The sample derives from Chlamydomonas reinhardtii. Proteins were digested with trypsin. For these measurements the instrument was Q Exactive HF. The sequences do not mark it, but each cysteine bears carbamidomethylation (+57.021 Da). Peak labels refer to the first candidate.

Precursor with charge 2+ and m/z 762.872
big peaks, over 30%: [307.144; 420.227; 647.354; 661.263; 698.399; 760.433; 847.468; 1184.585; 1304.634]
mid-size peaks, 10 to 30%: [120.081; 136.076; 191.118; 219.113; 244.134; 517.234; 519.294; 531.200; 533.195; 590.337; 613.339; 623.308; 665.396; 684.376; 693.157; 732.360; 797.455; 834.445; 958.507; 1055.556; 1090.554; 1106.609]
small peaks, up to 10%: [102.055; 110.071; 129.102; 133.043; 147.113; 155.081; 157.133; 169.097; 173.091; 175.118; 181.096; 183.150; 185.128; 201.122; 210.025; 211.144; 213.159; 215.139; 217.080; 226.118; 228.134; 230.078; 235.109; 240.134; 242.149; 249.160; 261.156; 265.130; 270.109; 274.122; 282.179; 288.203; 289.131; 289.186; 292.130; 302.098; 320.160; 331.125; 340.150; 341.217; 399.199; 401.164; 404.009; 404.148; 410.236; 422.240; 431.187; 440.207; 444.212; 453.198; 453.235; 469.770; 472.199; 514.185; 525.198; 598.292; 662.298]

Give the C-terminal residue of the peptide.
Lysine [K].

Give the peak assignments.
y(1) 147.113; y(2) 307.144; y(3) 420.227; y(4) 519.294; y(5) 590.337; y(6) 647.354; y(7) 760.433; y(8) 847.468; y(10) 1090.554; b(2) 219.113; b(3) 320.160; y(1)-H2O 129.102; y(2)-H2O 289.131; y(9)-H2O 958.507; a(2) 191.118; int AT-H2O 155.081; int AT 173.091; int SI 201.122; int VI 213.159; int TD 217.080; int GAV 228.134; int DN 230.078; int IGA 242.149; int IC 274.122; int TDN 331.125; int IGAV 341.217; int NESI 444.212; immonium E 102.055; immonium F 120.081; immonium C(cam) 133.043

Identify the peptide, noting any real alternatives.
FATDNESIGAVICK (0.99)

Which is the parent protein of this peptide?
UspA domain-containing protein (CHLRE_12g542350v5, A8IXZ2), residues 101 to 114.

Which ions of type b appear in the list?
b2 and b3.